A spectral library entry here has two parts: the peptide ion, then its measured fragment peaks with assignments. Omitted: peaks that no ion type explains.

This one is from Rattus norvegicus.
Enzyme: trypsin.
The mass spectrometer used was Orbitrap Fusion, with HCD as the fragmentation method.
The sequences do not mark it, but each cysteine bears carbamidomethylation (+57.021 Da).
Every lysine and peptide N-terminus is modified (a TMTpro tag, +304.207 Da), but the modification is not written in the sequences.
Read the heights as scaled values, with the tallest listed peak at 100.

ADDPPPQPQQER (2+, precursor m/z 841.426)
175.12 4 y1
226.12 2 int. PQ
305.21 2 intact tag
323.17 1 int. PPQ
348.26 3 a1
354.18 2 int. QPQ
376.25 4 b1
415.19 1 y3-NH3
420.22 3 int. PPPQ
483.22 1 int. PQQE
490.25 1 y8 2+
491.28 7 b2
588.29 2 b3-H2O
606.30 43 b3
640.30 3 y5-NH3
657.33 4 y5
703.36 2 b4
865.42 1 y7-NH3
882.44 5 y7
962.47 2 y8-NH3
979.50 4 y8
1058.54 2 y9-H2O
1059.52 8 y9-NH3
1076.55 100 y9
1191.57 1 y10
Match probability: 0.99

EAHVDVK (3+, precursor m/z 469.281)
181.11 6 int. AH-CO
187.11 6 int. VD-CO
209.10 8 int. AH
209.14 5 int. HV-CO
215.10 2 int. VD
237.13 4 int. HV
305.21 8 intact tag
308.17 2 int. AHV
321.68 38 b3 2+
352.16 3 int. HVD
371.21 3 b4 2+
406.26 4 a1
423.20 3 int. AHVD
428.73 23 b5 2+
434.26 53 b1
451.23 1 int. HVDV
451.32 28 y1
477.30 15 a2
478.28 1 y6-NH3 2+
505.29 100 b2
550.39 20 y2
614.36 9 a3
642.35 15 b3
647.40 1 y3-H2O
665.41 25 y3
741.42 1 b4
764.48 7 y4
856.45 4 b5
901.53 1 y5
Match probability: 0.99

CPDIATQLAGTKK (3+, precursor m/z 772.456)
213.09 17 int. PD
230.11 7 int. TQ
305.21 44 intact tag
326.17 9 int. PDI
397.21 6 int. PDIA
437.25 32 a1
451.32 51 y1
465.24 100 b1
492.84 10 y3 2+
521.35 22 y4 2+
556.87 15 y5 2+
613.41 12 y6 2+
677.32 87 b3
677.44 5 y7 2+
727.96 7 y8 2+
766.45 6 precursor-H2O 3+
790.41 38 b4
820.02 13 y10 2+
861.44 34 b5
883.62 8 y2
917.55 8 y12-NH3 2+
926.06 30 y12 2+
944.48 8 b6-H2O
962.49 13 b6
1041.69 26 y4
1090.55 13 b7
1112.73 30 y5
1203.64 11 b8
1225.81 15 y6
1274.68 6 b9
1353.87 7 y7
1454.92 10 y8
1525.96 6 y9
Match probability: 0.99